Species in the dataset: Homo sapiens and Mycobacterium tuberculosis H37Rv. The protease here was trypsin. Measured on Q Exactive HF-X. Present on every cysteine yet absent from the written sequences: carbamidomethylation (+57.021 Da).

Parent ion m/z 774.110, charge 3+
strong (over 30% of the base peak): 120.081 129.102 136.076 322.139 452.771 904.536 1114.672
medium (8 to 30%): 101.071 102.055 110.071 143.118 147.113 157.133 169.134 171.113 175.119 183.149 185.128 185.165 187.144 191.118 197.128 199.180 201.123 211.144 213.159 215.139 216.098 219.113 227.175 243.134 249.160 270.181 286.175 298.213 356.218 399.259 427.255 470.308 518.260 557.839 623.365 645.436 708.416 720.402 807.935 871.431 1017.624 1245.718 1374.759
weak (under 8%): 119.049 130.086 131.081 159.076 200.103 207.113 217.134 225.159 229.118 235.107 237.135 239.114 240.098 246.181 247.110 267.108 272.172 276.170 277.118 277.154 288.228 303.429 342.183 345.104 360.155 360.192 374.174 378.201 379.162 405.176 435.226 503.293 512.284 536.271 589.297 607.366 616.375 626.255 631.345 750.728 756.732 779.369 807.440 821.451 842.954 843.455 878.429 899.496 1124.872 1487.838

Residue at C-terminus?
The residue is arginine (R).

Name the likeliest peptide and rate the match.
1. SAYITIALLEMPLPVTHPVVR (confidence 99%)

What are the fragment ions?
175.119 = y1, 470.308 = y4, 607.366 = y5, 708.416 = y6, 904.536 = y8, 452.771 = y8^2, 1017.624 = y9, 1114.672 = y10, 557.839 = y10^2, 1245.718 = y11, 623.365 = y11^2, 1374.759 = y12, 1487.838 = y13, 159.076 = b2, 322.139 = b3, 435.226 = b4, 536.271 = b5, 518.260 = b5-H2O, 631.345 = b6-H2O, 131.081 = a2, 157.133 = int(IA-CO), 169.134 = int(PV-CO), 183.149 = int(PL-CO), 185.128 = int(IA), 187.144 = int(IT-CO), 197.128 = int(PV), 199.180 = int(LL-CO), 201.123 = int(VT), 207.113 = int(AY-CO), 211.144 = int(PL), 215.139 = int(IT), 227.175 = int(LL), 235.107 = int(AY), 239.114 = int(TH), 243.134 = int(LE), 249.160 = int(YI-CO), 277.154 = int(YI), 286.175 = int(TIA), 298.213 = int(IAL), 342.183 = int(MPL), 356.218 = int(LLE), 360.192 = int(YIT-H2O), 374.174 = int(LEM), 378.201 = int(YIT), 399.259 = int(ITIA), 427.255 = int(ALLE), 102.055 = immonium E, 110.071 = immonium H, 136.076 = immonium Y